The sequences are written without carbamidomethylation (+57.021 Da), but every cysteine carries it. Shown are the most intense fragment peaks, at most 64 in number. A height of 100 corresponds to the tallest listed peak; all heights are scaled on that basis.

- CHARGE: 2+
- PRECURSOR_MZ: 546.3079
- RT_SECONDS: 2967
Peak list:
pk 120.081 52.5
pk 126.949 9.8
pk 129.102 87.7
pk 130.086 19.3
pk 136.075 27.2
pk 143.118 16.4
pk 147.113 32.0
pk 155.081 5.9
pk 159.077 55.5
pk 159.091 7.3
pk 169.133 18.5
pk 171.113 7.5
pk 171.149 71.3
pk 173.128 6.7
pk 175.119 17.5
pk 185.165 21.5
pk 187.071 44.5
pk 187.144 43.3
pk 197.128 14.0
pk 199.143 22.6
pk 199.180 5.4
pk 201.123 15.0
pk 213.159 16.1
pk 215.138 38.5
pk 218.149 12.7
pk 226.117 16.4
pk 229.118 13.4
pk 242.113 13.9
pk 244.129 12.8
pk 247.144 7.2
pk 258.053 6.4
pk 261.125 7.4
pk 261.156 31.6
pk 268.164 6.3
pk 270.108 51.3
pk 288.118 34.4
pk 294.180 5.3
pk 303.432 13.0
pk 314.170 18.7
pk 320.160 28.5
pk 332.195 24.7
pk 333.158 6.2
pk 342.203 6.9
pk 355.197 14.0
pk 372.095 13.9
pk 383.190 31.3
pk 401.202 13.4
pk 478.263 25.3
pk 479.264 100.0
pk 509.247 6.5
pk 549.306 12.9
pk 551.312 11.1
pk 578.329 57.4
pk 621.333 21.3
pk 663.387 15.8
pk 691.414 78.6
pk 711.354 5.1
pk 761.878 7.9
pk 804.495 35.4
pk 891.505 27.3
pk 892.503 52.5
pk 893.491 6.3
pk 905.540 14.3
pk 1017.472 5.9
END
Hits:
1) DATLLVFANK (prob. 70%)
2) DATILVFANK (prob. 30%)
Measured neutral mass: 1090.601 Da
Fragment ions, taking the likeliest candidate: 147.113 y1, 261.156 y2, 332.195 y3, 479.264 y4, 578.329 y5, 691.414 y6, 804.495 y7, 905.540 y8, 187.071 b2, 288.118 b3, 401.202 b4, 129.102 y1-H2O, 130.086 y1-NH3, 244.129 y2-NH3, 270.108 b3-H2O, 383.190 b4-H2O, 159.077 a2, 185.165 int. LV-CO, 187.144 int. TL-CO, 197.128 int. TL-H2O, 213.159 int. LV, 215.138 int. TL, 247.144 int. VF, 333.158 int. FAN, 120.081 imm F

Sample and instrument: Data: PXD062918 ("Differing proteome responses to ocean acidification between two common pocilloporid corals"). Species: Stylophora pistillata. Recorded for this sample: material: whole body tissue; treatment: seawater pCO2 ~940 ppm; time: 62 days; medium: seawater at 28 C; method: Q Exactive HF, label-free. Digested with trypsin. These are HCD spectra.